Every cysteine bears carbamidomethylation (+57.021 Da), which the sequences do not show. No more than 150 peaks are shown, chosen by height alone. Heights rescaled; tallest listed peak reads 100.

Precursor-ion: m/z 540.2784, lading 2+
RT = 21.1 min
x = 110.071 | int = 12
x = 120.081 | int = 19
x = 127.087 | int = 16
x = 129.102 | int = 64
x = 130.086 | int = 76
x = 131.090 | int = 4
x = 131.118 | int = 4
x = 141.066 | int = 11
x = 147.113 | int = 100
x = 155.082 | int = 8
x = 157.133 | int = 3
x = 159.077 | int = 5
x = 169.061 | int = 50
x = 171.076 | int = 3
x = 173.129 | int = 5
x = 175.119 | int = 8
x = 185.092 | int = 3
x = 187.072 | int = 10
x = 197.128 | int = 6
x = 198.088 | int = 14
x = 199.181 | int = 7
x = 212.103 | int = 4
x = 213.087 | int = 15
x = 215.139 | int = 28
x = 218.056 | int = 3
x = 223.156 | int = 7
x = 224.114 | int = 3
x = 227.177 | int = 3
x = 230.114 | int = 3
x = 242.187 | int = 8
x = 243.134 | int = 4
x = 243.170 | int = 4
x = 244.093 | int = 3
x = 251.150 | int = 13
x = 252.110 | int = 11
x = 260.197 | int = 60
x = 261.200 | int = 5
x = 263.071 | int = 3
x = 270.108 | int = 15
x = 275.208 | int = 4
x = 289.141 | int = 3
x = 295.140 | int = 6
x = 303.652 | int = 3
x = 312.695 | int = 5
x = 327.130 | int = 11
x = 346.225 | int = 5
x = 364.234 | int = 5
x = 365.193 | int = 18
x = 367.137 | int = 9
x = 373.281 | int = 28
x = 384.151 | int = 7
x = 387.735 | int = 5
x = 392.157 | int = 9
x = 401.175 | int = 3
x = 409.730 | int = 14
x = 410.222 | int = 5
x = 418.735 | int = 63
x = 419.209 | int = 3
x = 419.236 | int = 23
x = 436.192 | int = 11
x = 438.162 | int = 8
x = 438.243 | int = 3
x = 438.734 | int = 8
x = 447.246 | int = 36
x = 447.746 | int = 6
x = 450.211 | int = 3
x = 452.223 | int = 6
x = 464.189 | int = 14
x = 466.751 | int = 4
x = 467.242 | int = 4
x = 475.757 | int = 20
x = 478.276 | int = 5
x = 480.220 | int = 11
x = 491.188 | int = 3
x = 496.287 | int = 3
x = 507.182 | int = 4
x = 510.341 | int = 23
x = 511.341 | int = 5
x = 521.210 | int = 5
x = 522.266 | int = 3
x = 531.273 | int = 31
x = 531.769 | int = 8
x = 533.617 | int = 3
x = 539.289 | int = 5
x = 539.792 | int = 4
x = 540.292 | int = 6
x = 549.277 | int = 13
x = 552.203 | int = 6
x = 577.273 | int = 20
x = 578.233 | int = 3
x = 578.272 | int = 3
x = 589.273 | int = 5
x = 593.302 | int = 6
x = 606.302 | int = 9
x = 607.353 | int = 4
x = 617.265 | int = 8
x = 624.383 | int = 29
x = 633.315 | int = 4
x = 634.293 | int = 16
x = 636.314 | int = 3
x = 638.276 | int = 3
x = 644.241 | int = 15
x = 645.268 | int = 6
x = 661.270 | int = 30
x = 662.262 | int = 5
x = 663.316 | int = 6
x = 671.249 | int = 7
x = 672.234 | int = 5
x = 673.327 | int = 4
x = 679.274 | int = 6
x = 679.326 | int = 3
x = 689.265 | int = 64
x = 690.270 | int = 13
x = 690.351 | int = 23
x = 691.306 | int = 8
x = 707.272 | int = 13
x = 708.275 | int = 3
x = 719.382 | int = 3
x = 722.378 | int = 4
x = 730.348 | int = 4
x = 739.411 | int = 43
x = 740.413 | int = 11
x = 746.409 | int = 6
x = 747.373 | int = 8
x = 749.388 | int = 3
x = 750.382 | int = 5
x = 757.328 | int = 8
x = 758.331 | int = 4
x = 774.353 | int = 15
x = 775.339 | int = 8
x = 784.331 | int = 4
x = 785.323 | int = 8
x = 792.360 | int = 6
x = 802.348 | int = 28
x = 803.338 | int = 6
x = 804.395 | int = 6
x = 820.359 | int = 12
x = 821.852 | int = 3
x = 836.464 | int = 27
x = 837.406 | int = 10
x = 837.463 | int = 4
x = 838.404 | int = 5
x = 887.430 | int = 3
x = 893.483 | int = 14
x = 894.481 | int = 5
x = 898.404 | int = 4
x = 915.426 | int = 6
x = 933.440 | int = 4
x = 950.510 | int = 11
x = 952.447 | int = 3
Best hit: EGGPN(deam)NHLLK - 99%
Modified residues: deamidation on N5
Chemical formula: C46H74N14O16
Monoisotopic mass: 1078.5407 Da
Bond coverage: 9 of 9
Source protein: Carboxypeptidase E (CPE, P16870)
Neutral mass: 1078.542 Da
Order not fixed by the main ion series: none
Assigned peaks:
y1: 147.113
y2: 260.197
y3: 373.281
y4: 510.341
y5: 624.383
y5++: 312.695
y6: 739.411
y7: 836.464
y7++: 418.735
y8: 893.483
y8++: 447.246
y9: 950.510
y9++: 475.757
b2: 187.072
b3: 244.093
b7: 707.272
b8: 820.359
b9: 933.440
y1-H2O: 129.102
y1-NH3: 130.086
y2-H2O: 242.187
y2-NH3: 243.170
y5-NH3: 607.353
y6-NH3: 722.378
y7-NH3++: 410.222
y8-NH3++: 438.734
y9-NH3++: 467.242
b2-H2O: 169.061
b5-H2O: 438.162
b6-H2O: 552.203
b7-H2O: 689.265
b8-H2O: 802.348
b8-NH3: 803.338
b9-H2O: 915.426
a2: 159.077
a8: 792.360
prec-H2O++: 531.273
internal GP-CO: 127.087
internal GP: 155.082
internal PN(deam)-CO: 185.092
internal LL-CO: 199.181
internal GGP: 212.103
internal PN(deam): 213.087
internal HL-CO: 223.156
internal NH-CO: 224.114
internal LL: 227.177
internal HL: 251.150
internal NH: 252.110
internal GPN(deam): 270.108
internal PN(deam)N: 327.130
internal HLL: 364.234
internal NHL: 365.193
internal N(deam)NH: 367.137
internal GPN(deam)N: 384.151
internal PN(deam)NH: 464.189
internal NHLL: 478.276
internal N(deam)NHL: 480.220
internal PN(deam)NHL: 577.273
H immonium: 110.071
y1-NH3 13C: 131.090
y2 13C: 261.200
y7++ 13C: 419.236
y8++ 13C: 447.746
y4 13C: 511.341
internal PN(deam)NHL 13C: 578.272
b7-H2O 13C: 690.270
b7 13C: 708.275
y6 13C: 740.413
y7 13C: 837.463
y8 13C: 894.481

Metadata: Source organism: Homo sapiens. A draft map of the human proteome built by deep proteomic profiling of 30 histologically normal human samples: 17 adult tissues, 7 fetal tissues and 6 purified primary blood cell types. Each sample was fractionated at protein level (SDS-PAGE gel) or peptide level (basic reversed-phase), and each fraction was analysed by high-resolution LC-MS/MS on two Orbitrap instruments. Digestion: trypsin. Note that fragmentation was by HCD.